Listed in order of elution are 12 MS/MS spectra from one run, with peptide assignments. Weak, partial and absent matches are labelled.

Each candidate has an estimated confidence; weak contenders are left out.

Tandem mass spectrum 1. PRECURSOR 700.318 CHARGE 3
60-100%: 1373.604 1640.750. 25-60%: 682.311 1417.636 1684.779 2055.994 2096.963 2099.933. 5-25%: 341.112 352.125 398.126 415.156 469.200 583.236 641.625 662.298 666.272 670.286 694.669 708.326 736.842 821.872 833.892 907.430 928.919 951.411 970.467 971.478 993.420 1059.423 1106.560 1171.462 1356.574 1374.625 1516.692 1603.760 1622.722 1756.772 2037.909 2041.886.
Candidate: GGQGDPAVPAQQPADPSTPER and an aluminium ion in place of three protons (+23.958 Da), position not fixed by the fragments, 40% / other, 60%
Fragment assignments: y16 at 1684.779; b8 at 682.311; y13 at 1417.636; y14 at 1516.692; b5-NH3 at 398.126; b5 at 415.156; y18^2 at 928.919; y16-H2O^2 at 833.892; y19^3 at 662.298; y9 at 993.420

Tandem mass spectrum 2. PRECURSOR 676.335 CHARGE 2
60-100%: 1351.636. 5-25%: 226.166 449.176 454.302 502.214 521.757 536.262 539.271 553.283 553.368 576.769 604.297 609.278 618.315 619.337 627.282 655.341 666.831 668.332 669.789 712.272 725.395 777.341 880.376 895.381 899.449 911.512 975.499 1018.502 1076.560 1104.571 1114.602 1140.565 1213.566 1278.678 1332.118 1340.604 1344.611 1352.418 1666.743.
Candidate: SSTTSM(+15.99)TSVPKPL, 80% / other, 20%
Fragment assignments: y4 at 454.302; y5 at 553.368; y9-CH4SO at 911.512; b7 at 712.272; y10 at 1076.560; b9-H2O at 880.376; y9 at 975.499

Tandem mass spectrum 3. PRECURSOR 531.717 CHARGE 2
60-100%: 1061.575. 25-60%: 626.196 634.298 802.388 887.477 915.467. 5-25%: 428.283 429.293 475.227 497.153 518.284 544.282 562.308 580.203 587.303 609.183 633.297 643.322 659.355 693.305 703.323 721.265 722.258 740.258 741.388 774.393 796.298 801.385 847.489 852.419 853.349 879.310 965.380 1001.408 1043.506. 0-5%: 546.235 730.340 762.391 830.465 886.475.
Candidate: NKDDELTGF with an aluminium ion in place of three protons (+23.958 Da); the site is not settled, 40% / other, 60%
Fragment assignments: b5 at 626.196; b4 at 497.153; b5-NH3 at 609.183; b6-NH3 at 722.258; b6-H2O at 721.265

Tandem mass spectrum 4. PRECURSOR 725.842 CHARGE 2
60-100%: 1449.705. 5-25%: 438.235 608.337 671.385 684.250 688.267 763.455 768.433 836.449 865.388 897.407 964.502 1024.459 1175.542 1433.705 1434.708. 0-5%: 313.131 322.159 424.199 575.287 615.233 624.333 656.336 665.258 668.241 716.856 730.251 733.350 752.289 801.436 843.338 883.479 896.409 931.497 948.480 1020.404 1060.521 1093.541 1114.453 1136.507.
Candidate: N(+0.98)AGNEQDLGIQYK, 50% / NAGN(+0.98)EQDLGIQYK, 40%
Positional isomers that this scan does not fully resolve.
Protein match: Catenin alpha-1 (CTNNA1, P35221)
Fragment assignments (best match): y5 at 608.337; y8 at 964.502; y7 at 836.449; y3 at 438.235; y9 at 1093.541; b6 at 615.233; b7 at 730.251; b8 at 843.338

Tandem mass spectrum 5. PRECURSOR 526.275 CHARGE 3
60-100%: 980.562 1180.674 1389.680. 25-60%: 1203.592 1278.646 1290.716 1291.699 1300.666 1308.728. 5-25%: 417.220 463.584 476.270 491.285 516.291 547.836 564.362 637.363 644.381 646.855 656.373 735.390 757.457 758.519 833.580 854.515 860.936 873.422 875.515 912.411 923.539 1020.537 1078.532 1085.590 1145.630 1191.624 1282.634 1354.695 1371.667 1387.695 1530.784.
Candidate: GIQSLGS(+79.97)PIKVNQR, 98%
Chemical formula: C64H114N21O23P
Theoretical neutral mass: 1575.8134 Da
Protein match: Sciellin (SCEL, O95171)
Fragment assignments: y11-H3PO4 at 1180.674; y12-NH3 at 1389.680; y9-H3PO4 at 980.562; y11 at 1278.646; y12-H3PO4 at 1308.728; y4 at 516.291; y5 at 644.381; y9 at 1078.532; y7 at 854.515; y3 at 417.220; y6 at 757.457; y8-H3PO4 at 923.539; y10 at 1191.624

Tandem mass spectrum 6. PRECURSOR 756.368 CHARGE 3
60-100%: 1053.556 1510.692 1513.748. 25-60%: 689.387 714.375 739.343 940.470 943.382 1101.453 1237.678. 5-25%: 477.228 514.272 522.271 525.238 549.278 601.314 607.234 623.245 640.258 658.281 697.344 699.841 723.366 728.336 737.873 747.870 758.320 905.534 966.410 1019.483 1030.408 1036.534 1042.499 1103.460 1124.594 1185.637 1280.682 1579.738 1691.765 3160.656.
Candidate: GQTEGKIPELLASGM(+15.99)VDNM(+31.99)TK, 40% / other, 60%
Fragment assignments: b10 at 1053.556; b7 at 714.375; y8 at 943.382; b9 at 940.470; y10 at 1101.453; b12 at 1237.678; y5 at 640.258; y9 at 1030.408; y4 at 525.238; b7-NH3 at 697.344; b10-NH3 at 1036.534

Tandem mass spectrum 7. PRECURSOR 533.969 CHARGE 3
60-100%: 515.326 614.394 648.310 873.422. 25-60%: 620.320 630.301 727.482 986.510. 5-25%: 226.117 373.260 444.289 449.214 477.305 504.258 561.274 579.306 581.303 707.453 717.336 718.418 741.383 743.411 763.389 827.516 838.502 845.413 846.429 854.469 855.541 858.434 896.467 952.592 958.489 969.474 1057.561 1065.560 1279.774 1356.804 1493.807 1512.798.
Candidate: RALM(+31.99)GSPQLVAAVVR, 85% / other, 15%
Chemical formula: C68H122N22O20S
Theoretical neutral mass: 1598.8926 Da
Protein match: Junction plakoglobin (JUP, P14923)
Fragment assignments: b6 at 648.310; b8 at 873.422; y6 at 614.394; y5 at 515.326; y7 at 727.482; a6 at 620.320; b9 at 986.510; b6-H2O at 630.301; b5 at 561.274; y4 at 444.289; y8 at 855.541; y8-NH3 at 838.502; b4 at 504.258; int PQ at 226.117; b9-NH3 at 969.474; y3 at 373.260; y9 at 952.592

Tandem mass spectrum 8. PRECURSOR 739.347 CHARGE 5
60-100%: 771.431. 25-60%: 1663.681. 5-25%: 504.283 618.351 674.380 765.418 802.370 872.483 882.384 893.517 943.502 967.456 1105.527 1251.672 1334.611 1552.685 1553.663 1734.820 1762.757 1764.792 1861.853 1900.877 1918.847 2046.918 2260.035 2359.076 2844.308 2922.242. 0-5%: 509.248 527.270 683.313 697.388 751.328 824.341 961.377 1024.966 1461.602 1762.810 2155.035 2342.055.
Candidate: KNHEEEM(+31.99)KEFSNQVVGQVNVEM(+15.99)DATPGIDLTR, 35% / other, 65%
Fragment assignments: y7 at 771.431; b13 at 1663.681; b14 at 1762.757; b17 at 2046.918; y6 at 674.380; y8 at 872.483; b15 at 1861.853; b19 at 2260.035; y9 at 943.502; b20 at 2359.076; b25 at 2922.242; b16-H2O at 1900.877; y12 at 1334.611; b16 at 1918.847; y4 at 504.283; b20-NH3 at 2342.055; b4 at 509.248

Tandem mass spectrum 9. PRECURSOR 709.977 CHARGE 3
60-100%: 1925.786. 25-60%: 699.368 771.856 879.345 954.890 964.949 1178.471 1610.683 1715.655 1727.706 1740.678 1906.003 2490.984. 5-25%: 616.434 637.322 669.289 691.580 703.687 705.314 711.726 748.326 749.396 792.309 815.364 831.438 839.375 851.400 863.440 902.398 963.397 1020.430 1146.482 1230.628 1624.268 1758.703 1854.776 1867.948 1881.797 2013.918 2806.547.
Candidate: no reliable match

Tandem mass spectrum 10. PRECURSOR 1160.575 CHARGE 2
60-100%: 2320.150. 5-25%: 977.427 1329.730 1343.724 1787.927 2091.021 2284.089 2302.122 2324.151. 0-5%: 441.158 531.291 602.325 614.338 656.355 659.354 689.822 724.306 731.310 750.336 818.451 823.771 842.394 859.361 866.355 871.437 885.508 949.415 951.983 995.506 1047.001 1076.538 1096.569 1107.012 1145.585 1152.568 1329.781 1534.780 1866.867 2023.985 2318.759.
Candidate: TQTSDPAM(+31.99)LPTM(+15.99)IGLLAEAGVR, 40% / other, 60%
Fragment assignments: parent at 2320.150; y17 at 1787.927; y20 at 2091.021; y13 at 1343.724; b9 at 977.427; y6 at 602.325; y9 at 885.508; y18^2 at 951.983; y5 at 531.291; y19^2 at 995.506

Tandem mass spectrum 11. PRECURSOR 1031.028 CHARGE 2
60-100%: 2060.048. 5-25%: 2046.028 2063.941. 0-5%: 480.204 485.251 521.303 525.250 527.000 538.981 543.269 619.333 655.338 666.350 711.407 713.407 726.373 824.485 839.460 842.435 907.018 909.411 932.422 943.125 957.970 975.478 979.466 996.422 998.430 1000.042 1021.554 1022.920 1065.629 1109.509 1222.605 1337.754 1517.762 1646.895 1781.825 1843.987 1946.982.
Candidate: LQN(+0.98)GLQALLISDLSNM(+15.99)EGK, 75% / LQ(+0.98)NGLQALLISDLSNM(+15.99)EGK, 5% / LQNGLQ(+0.98)ALLISDLSNM(+15.99)EGK, 5%
Positional isomers that this scan does not fully resolve.
Protein match: Nardilysin (NRDC, O43847)
Fragment assignments (best match): y10 at 1109.509; y9 at 996.422; y8 at 909.411; b10 at 1065.629; b7 at 726.373; b8 at 839.460; y14-NH3 at 1517.762; y11 at 1222.605; b6 at 655.338; y4 at 480.204; y9-CH4SO at 932.422

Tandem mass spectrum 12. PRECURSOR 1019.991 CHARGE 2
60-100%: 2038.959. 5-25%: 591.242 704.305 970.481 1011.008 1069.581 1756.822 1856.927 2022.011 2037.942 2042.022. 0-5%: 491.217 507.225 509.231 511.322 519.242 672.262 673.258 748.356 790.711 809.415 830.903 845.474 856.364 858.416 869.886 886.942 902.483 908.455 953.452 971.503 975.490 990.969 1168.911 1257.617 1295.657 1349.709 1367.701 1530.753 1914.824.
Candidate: ALKNNSNDIVNAIM(+31.99)ELTM(+15.99), 40% / other, 60%
Fragment assignments: parent at 2038.959; b9 at 970.481; b10 at 1069.581; b17-NH3 at 1856.927; b13 at 1367.701; b16^2 at 886.942; y7 at 856.364; b9-NH3 at 953.452; y4-H2O at 491.217; b14 at 1530.753; y5 at 672.262; y4 at 509.231; b13-H2O at 1349.709

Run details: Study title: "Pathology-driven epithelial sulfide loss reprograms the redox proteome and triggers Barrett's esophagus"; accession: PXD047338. Taxon: Homo sapiens. Recorded for this sample: material: esophageal biopsy. Proteins were subjected to digestion with trypsin. MS used: timsTOF Pro 2.